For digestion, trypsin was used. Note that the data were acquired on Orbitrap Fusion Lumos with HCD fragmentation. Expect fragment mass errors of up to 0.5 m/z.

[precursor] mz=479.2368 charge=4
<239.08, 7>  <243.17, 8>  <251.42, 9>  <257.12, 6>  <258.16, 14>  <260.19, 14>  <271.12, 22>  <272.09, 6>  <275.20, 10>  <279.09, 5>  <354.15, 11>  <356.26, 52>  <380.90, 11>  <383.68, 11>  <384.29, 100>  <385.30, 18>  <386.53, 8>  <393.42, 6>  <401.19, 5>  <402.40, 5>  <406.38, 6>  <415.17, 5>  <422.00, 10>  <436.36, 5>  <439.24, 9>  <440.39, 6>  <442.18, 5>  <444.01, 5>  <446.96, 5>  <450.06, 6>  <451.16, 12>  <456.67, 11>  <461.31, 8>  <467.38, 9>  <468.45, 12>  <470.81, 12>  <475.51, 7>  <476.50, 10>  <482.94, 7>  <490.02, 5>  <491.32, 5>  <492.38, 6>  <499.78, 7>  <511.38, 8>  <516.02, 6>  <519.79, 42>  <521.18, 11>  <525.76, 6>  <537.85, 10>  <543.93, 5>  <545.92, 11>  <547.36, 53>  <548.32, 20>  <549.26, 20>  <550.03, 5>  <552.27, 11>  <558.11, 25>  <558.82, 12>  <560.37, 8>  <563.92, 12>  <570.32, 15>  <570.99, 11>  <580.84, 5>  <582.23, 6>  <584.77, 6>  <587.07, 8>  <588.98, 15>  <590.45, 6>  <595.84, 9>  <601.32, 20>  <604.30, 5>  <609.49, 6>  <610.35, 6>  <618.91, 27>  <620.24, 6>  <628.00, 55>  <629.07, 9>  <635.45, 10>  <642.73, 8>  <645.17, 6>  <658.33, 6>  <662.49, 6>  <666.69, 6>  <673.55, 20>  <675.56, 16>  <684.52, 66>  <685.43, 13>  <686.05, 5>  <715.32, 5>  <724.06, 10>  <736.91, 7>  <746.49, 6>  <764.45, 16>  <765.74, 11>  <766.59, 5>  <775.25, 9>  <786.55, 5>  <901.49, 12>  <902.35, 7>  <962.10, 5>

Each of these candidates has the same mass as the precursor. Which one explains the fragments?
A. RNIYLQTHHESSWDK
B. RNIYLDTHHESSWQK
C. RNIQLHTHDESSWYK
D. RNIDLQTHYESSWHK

Best fit: B
A count of matched b and y ions gives 13 for A, 19 for B, 14 for C and 14 for D.

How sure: almost certain, 99%
Identified fragments: y2 at 275.20 | y3 at 461.31 | y4 at 548.32 | y5 at 635.45 | y6 at 764.45 | y7 at 901.49 | y8(2+) at 519.79 | y9(2+) at 570.32 | y10(2+) at 628.00 | y11(2+) at 684.52 | b2 at 271.12 | b3 at 384.29 | b4 at 547.36 | y2-NH3 at 258.16 | a2 at 243.17 | a3 at 356.26 | b3 M+1 at 385.30 | y7 M+1 at 902.35